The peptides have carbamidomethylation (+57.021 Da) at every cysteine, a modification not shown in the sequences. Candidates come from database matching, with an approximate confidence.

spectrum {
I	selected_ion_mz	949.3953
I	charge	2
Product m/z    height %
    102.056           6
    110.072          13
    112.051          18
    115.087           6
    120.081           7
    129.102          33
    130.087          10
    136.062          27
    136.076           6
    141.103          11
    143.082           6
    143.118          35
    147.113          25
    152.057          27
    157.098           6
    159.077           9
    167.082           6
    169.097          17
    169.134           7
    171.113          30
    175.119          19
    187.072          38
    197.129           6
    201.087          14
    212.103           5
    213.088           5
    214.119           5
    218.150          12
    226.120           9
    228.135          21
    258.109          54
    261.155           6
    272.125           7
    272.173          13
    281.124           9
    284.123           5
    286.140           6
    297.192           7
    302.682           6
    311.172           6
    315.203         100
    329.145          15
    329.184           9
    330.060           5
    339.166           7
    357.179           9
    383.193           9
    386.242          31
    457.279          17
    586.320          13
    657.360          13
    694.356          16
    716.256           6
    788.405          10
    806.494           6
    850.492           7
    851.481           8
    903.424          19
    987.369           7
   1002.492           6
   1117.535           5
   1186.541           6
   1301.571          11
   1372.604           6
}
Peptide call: AVGEAADS(ph)DVDMAEAAPAK
Certainty: 99%
Competing matches: none
Formula: C74H121N20O34PS | Calculated mass: 1896.7812 Da | Intensity explained: 71% | Bond coverage: 14 of 18 | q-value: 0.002 | Species: Neurospora crassa | Precursor neutral mass: 1896.776 Da | Termini: one end was not made by the enzyme
Fragment assignments: y1 at 147.11, y2 at 218.15, y3 at 315.20, y4 at 386.24, y5 at 457.28, y6 at 586.32, y7 at 657.36, y8 at 788.41, y9 at 903.42, y10 at 1002.49, y11 at 1117.54, b2 at 171.11, b3 at 228.14, b4 at 357.18, y1-H2O at 129.10, y1-NH3 at 130.09, y3-H2O at 297.19, y12-H3PO4 at 1186.54, y13-H3PO4 at 1301.57, y14-H3PO4 at 1372.60, b4-H2O at 339.17, a2 at 143.12, a4 at 329.18, internal AA-CO at 115.09, internal AP-CO at 141.10, internal AA at 143.08, internal VG at 157.10, internal GE-CO at 159.08, internal AP at 169.10, internal GE at 187.07, internal EA at 201.09, internal GEA at 258.11, internal EAA at 272.13, internal VGE at 286.14, internal AAPA at 311.17, internal GEAA at 329.15, imm. E at 102.06

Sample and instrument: Organism(s): Neurospora crassa. Experimental condition: strain: FGSC 2489; genotype: wild type; medium: Vogel's salts, pre-grown on 2% sucrose; treatment: cellobiose; dose: 0.5%; time: 2 minute; extract: IMAC phosphopeptide enrichment. The digest was prepared with trypsin. What were the spectra measured on? Q Exactive.